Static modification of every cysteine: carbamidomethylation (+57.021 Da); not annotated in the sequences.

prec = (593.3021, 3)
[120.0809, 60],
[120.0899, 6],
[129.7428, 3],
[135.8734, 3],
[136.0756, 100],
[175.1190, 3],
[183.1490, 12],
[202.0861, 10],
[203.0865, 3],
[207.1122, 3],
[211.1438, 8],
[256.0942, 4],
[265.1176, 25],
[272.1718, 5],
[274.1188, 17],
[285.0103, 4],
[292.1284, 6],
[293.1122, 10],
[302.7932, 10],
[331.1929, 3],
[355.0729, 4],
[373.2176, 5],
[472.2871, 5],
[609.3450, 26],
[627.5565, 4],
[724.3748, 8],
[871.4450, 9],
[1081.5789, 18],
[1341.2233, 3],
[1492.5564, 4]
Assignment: YEGSFLPLFDHVTPR
Match probability: 99%
Lower-ranked matches: -
Molecular formula: C84H120N20O23; Precursor mass error: +0.5 ppm; Share of listed intensity explained: 83%; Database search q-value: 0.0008; Organism: Planoprotostelium fungivorum; Neutral mass: 1776.884 Da; Order taken from the database: Y1-E2, G3-L6, P7-L8
Ions assigned: 120.0809 [immonium F] | 136.0756 [immonium Y] | 175.1190 [y1+] | 183.1490 [int(LP-CO)] | 211.1438 [int(LP)] | 265.1176 [a2+] | 272.1718 [y2+] | 274.1188 [int(GSF-H2O)] | 292.1284 [int(GSF)] | 293.1122 [b2+] | 373.2176 [y3+] | 472.2871 [y4+] | 609.3450 [y5+] | 724.3748 [y6+] | 871.4450 [y7+] | 1081.5789 [y9+]

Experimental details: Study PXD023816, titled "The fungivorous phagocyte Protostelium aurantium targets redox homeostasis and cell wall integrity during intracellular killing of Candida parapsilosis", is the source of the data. Organisms in this study: Lodderomyces parapsilosis and Planoprotostelium fungivorum. Sample details: material: amoeba trophozoite cytoplasmic granules; medium: 2 mM phosphate buffer with Candida parapsilosis as food; extract: 2% acetic acid extract of membrane pellet, 10 kDa concentrated. Protein digestion was performed with trypsin. Instrument for these spectra: Q Exactive HF.